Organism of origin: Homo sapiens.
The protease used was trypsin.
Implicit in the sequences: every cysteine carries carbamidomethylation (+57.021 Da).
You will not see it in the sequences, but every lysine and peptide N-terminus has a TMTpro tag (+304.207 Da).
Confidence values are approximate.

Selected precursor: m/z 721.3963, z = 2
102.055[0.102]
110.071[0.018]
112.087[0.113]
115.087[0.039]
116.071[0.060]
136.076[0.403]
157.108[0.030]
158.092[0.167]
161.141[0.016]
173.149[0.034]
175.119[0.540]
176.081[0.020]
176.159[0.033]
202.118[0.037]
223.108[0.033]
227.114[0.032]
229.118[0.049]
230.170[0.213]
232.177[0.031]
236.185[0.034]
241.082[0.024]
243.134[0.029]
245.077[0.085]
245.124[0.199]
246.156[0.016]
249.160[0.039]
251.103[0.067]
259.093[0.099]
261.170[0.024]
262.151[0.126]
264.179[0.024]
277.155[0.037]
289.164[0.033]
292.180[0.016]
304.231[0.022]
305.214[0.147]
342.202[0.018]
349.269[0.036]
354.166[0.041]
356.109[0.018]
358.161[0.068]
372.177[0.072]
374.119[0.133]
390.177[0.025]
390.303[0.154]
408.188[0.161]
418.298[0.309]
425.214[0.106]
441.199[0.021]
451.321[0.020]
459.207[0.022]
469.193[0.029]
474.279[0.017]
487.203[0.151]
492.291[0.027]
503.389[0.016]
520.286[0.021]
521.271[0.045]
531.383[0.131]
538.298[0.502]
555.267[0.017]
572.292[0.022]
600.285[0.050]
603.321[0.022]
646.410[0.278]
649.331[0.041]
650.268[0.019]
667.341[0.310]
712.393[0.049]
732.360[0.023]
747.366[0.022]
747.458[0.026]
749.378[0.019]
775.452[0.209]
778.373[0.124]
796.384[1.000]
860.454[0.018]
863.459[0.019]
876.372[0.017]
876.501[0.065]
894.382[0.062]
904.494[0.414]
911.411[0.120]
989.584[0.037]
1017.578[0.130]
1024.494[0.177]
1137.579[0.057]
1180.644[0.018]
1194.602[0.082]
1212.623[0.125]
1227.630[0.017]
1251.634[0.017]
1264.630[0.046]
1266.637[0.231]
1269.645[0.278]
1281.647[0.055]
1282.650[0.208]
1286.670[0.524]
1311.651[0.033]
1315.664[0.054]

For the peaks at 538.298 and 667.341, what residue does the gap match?
Gap 129.043: glutamate (E), residue mass 129.043.

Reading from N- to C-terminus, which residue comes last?
R, that is, arginine.

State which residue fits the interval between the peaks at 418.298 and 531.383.
A residue mass of 113.084, that of leucine or isoleucine (L/I), matches the observed gap of 113.085.

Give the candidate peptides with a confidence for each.
LLDEELYSR
P(correct): 0.99

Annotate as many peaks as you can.
175.119 → y1
262.151 → y2
425.214 → y3
538.298 → y4
667.341 → y5
796.384 → y6
911.411 → y7
1024.494 → y8
418.298 → b1
531.383 → b2
646.410 → b3
775.452 → b4
904.494 → b5
1017.578 → b6
1180.644 → b7
157.108 → y1-H2O
158.092 → y1-NH3
245.124 → y2-NH3
408.188 → y3-NH3
520.286 → y4-H2O
521.271 → y4-NH3
649.331 → y5-H2O
778.373 → y6-H2O
894.382 → y7-NH3
390.303 → a1
503.389 → a2
747.458 → a4
876.501 → a5
989.584 → a6
712.393 → precursor-H2O²⁺
223.108 → internal-YS-CO
229.118 → internal-LD
241.082 → internal-EE-H2O
243.134 → internal-EL
245.077 → internal-DE
249.160 → internal-LY-CO
251.103 → internal-YS
259.093 → internal-EE
277.155 → internal-LY
354.166 → internal-EEL-H2O
356.109 → internal-DEE-H2O
358.161 → internal-LDE
372.177 → internal-EEL
374.119 → internal-DEE
487.203 → internal-LDEE
102.055 → E immonium
112.087 → R-NH3 immonium
136.076 → Y immonium
305.214 → whole tag

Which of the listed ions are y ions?
y1, y2, y3, y4, y5, y6, y7 and y8.

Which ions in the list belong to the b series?
b1, b2, b3, b4, b5, b6 and b7.